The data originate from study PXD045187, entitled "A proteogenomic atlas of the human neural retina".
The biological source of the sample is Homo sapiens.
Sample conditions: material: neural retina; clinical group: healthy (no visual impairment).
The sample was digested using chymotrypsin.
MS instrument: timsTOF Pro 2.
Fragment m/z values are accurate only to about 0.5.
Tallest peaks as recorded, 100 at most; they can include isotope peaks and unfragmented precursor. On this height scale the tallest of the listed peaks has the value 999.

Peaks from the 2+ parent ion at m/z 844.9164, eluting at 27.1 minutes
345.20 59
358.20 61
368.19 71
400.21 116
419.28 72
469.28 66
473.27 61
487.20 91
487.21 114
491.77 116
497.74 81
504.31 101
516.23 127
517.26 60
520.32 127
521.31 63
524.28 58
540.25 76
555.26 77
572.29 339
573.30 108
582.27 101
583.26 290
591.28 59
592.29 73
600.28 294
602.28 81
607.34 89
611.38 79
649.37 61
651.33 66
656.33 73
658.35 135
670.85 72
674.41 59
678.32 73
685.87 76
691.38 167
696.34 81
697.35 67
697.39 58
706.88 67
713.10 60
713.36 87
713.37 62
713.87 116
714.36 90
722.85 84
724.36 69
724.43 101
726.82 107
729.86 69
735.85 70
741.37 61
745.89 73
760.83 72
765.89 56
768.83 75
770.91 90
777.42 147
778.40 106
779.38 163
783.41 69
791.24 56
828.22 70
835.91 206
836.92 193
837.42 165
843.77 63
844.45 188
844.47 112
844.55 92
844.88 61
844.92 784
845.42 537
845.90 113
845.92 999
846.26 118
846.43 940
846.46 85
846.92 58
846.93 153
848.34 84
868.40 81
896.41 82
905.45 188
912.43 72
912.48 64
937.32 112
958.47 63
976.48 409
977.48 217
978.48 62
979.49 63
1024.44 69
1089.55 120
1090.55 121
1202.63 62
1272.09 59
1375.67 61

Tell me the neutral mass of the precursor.
Neutral mass = 2 × (m/z − 1.00728) = 1687.818 Da.

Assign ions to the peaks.
y3 +RML	419.28
y4 +T	520.32
y6 +EQ	777.42
y7 +Q	905.45
y8 +A	976.48
y9 +I	1089.55
y10 +I	1202.63
b5	487.21
b6 +I	600.28
b7 +I	713.36
b9 +AQ	912.43
b14++	779.38
y8-H2O	958.47
b6-H2O	582.27
b6-NH3	583.26
b7-NH3	696.34
b10-NH3	1024.44
a6	572.29
prec-H2O++	835.91
y8 isotope	977.48

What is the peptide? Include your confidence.
AENGDIIAQEQTRML
ID confidence: firm, 99%

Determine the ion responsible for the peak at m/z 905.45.
Ion y7 is the peak at m/z 905.45: the last 7 residues (QEQTRML), charge 1+.

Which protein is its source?
Dihydropyrimidinase-related protein 3 (DPYSL3, Q14195), residues 199 to 213.

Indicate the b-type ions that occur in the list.
b5, b6, b7, b9 and b14.

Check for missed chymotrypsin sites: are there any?
No site was missed.